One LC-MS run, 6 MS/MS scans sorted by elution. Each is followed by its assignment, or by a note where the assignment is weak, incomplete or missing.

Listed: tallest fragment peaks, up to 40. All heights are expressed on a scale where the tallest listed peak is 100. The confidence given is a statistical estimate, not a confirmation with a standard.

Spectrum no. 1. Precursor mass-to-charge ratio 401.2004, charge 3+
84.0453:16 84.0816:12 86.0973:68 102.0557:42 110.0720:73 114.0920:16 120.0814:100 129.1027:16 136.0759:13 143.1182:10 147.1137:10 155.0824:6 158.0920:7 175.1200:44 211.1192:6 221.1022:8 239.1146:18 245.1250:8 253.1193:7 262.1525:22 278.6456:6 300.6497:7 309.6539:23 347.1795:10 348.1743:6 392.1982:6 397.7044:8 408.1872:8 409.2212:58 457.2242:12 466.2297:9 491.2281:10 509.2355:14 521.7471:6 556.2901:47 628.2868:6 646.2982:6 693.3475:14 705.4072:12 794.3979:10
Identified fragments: 175.1200 y1+ +R, 262.1525 y2+ +S, 409.2212 y3+ +F, 556.2901 y4+ +F, 278.6456 y4++, 693.3475 y5+ +H, 347.1795 y5++, 794.3979 y6+ +T, 397.7044 y6++, 466.2297 y7++ +H, 408.1872 b3+ +[+27.9949]-LEH, 509.2355 b4+ +T, 646.2982 b5+ +H, 158.0920 y1-NH3+, 245.1250 y2-NH3+, 392.1982 y3-NH3+, 457.2242 y7-H2O++, 521.7471 y8-H2O++, 253.1193 b2-H2O+, 491.2281 b4-H2O+, 628.2868 b5-H2O+, 114.0920 a1+, 211.1192 internal HT-CO, 221.1022 internal HT-H2O, 239.1146 internal HT, 84.0453 immonium E-H2O, 86.0973 immonium L/I, 102.0557 immonium E, 110.0720 immonium H, 120.0814 immonium F
Rank 1: [+27.9949]-LEHTHFFSR, very likely
Molecular formula: C55H76N16O15; Mass error: +9.8 ppm; Intensity explained: 85%; Cleavages seen: 7 of 8; Protein: Ester hydrolase C11orf54 (C11orf54, Q9H0W9); Neutral mass: 1200.579 Da

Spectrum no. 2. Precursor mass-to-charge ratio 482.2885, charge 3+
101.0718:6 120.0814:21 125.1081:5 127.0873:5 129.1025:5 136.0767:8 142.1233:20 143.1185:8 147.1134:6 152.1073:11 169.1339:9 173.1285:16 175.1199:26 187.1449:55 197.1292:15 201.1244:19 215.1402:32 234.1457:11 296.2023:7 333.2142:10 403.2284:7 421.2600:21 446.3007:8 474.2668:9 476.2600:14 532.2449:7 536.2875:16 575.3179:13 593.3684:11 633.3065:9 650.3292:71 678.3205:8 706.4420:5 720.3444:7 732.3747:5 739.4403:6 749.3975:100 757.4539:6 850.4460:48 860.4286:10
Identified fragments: 175.1199 y1+ +R, 403.2284 y3+ +LD, 474.2668 y4+ +A, 575.3179 y5+ +T, 215.1402 b2+ +TI, 757.4539 b7+, 197.1292 b2-H2O+, 739.4403 b7-H2O+, 187.1449 a2+
Rank 1: TILK[+14.0157]DATLTALDR, likely / TILKD[+14.0157]ATLTALDR, long shot
The fragments leave the site open.
Protein: Trifunctional enzyme subunit alpha, mitochondrial (HADHA, P40939); Neutral mass: 1443.844 Da

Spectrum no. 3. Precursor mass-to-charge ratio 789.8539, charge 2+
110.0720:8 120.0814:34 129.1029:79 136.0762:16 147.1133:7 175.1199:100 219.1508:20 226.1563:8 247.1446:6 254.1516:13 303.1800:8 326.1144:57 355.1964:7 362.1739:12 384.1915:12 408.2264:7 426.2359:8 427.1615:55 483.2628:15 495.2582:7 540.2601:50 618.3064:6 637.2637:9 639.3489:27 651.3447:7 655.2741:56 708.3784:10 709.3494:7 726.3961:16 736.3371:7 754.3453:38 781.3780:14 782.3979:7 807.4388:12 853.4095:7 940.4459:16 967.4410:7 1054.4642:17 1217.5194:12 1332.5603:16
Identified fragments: 175.1199 y1+ +R, 303.1800 y3+ +GA, 618.3064 y5+ +WE, 781.3780 y6+ +Y, 967.4410 y7+ +E[+57.0215], 1054.4642 y8+ +S, 1217.5194 y9+ +Y, 1332.5603 y10+ +D, 247.1446 b2+ +VF, 362.1739 b3+ +D, 219.1508 a2+, 120.0814 immonium F, 136.0762 immonium Y
Rank 1: VFDYSE[+57.0215]YWEGAR, very likely
Molecular formula: C73H95N17O23; Mass error: +9.2 ppm; Intensity explained: 33%; Cleavages seen: 8 of 11; Protein: Pyruvate carboxylase, mitochondrial (PC, P11498); Neutral mass: 1577.693 Da

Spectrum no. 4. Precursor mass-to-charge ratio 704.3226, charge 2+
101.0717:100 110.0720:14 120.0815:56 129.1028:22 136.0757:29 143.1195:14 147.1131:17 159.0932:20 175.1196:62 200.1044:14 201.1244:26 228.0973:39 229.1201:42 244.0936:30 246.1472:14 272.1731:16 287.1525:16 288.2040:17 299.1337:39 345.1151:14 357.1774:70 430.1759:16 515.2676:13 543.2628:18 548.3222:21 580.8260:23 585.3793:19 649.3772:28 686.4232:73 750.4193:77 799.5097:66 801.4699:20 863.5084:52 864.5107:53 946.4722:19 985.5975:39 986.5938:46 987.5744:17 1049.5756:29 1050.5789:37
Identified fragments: 147.1131 y1+ +K, 228.0973 b3+ +[+27.9949]-GAA, 299.1337 b4+ +A, 129.1028 y1-H2O+, 200.1044 a3+, 120.0815 immonium F, 136.0757 immonium Y
Rank 1: [+27.9949]-GAAAVFDM[+15.9949]SYFGK, long shot
Neutral mass: 1406.631 Da

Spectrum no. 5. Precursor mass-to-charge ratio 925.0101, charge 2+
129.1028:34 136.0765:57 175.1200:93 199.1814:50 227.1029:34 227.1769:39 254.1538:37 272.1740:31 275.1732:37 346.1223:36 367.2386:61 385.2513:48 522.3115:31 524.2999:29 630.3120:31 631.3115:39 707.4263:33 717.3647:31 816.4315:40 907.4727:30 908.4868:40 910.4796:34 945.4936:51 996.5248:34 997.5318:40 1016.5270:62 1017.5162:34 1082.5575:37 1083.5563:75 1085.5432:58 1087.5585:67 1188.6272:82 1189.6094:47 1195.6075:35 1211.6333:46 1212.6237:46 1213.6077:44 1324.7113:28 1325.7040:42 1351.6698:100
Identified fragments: nothing assigned
Rank 1: no reliable match
Neutral mass: 1848.006 Da

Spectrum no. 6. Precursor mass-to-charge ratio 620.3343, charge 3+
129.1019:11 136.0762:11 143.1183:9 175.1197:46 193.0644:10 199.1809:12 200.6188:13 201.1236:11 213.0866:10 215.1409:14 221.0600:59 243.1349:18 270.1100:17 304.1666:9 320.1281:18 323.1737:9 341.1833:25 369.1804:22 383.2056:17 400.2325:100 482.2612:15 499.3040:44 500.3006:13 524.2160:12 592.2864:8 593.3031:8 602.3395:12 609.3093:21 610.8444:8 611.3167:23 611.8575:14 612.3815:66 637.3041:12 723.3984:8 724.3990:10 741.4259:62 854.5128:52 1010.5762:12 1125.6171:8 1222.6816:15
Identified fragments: 175.1197 y1+ +R, 400.2325 y3+ +PQ, 200.6188 y3++, 499.3040 y4+ +V, 612.3815 y5+ +L, 741.4259 y6+ +E, 854.5128 y7+ +L, 1125.6171 y10+ +DGV, 1222.6816 y11+ +P, 221.0600 b2+ +GM[+31.9898], 320.1281 b3+ +V, 524.2160 b5+ +FG, 637.3041 b6+ +I, 383.2056 y3-NH3+, 724.3990 y6-NH3+, 193.0644 a2+, 609.3093 a6+, 213.0866 internal PD, 215.1409 internal LE-CO, 243.1349 internal LE, 270.1100 internal PDG, 304.1666 internal VFG, 369.1804 internal PDGV, 482.2612 internal PDGVL
Rank 1: GM[+31.9898]VFGIPDGVLELVPQR, very likely
Molecular formula: C83H135N21O25S; Mass error: +8.2 ppm; Intensity explained: 78%; Cleavages seen: 11 of 16; Protein: Basement membrane-specific heparan sulfate proteoglycan core protein (HSPG2, P98160); Neutral mass: 1857.981 Da

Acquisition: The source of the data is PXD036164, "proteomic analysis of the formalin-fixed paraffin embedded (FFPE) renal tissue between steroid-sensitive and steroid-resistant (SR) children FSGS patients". Species of origin: Homo sapiens. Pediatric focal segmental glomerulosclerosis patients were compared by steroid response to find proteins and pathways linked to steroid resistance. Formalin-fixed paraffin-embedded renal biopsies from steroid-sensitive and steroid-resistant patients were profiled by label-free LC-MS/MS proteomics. FFPE sections deparaffinized (xylene, ethanol series), lysed/reduced/alkylated at 99°C, trypsin digested, C18 desalted; EASY-nLC 1200 C18 75 min gradient on Q Exactive HF-X, DDA, HCD. Experimental condition: material: kidney biopsy, formalin-fixed paraffin-embedded; clinical group: focal segmental glomerulosclerosis (children). Protein digestion was performed with trypsin. Dissociation method: HCD.